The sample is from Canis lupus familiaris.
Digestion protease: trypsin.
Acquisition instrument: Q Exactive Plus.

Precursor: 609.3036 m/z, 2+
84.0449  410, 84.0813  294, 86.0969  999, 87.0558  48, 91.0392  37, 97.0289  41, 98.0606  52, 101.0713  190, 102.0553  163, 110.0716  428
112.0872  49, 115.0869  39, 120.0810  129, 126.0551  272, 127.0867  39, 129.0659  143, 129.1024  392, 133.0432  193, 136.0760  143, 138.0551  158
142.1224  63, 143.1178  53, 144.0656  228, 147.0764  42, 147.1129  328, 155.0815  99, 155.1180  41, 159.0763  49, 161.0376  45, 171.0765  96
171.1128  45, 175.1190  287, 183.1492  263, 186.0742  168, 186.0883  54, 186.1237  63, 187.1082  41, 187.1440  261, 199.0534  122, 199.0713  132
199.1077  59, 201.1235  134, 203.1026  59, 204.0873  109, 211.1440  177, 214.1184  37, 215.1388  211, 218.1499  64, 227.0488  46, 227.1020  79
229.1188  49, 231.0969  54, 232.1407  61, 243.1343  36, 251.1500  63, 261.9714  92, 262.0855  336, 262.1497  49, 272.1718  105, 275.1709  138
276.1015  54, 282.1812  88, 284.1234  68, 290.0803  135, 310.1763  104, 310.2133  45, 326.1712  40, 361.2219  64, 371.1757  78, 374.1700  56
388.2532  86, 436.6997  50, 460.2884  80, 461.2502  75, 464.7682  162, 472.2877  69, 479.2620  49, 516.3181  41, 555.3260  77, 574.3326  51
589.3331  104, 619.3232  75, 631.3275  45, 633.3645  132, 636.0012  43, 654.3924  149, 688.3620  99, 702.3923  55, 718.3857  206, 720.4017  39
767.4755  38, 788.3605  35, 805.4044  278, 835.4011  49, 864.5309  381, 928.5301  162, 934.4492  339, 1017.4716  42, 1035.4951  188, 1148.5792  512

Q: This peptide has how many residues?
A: 10 residues.

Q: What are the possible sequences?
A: C[Carbamidomethyl]EPIVM[Oxidation]TVPR, confident, 99%

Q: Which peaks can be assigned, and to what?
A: 175.1190 is y1 +R, 272.1718 is y2 +P, 472.2877 is y4 +TV, 619.3232 is y5 +M[Oxidation], 718.3857 is y6 +V, 928.5301 is y8 +PI, 464.7682 is y8²⁺, 290.0803 is b2 +C[Carbamidomethyl]E, 555.3260 is y5-CH4SO, 654.3924 is y6-CH4SO, 767.4755 is y7-CH4SO, 864.5309 is y8-CH4SO, 133.0432 is a1, 262.0855 is a2, 310.2133 is internal-PIV, 84.0449 is E-H2O immonium, 86.0969 is L/I immonium, 102.0553 is E immonium, 112.0872 is R-NH3 immonium

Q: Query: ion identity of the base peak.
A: The signal at m/z 86.0969 is annotated L/I immonium: the immonium ion of leucine or isoleucine.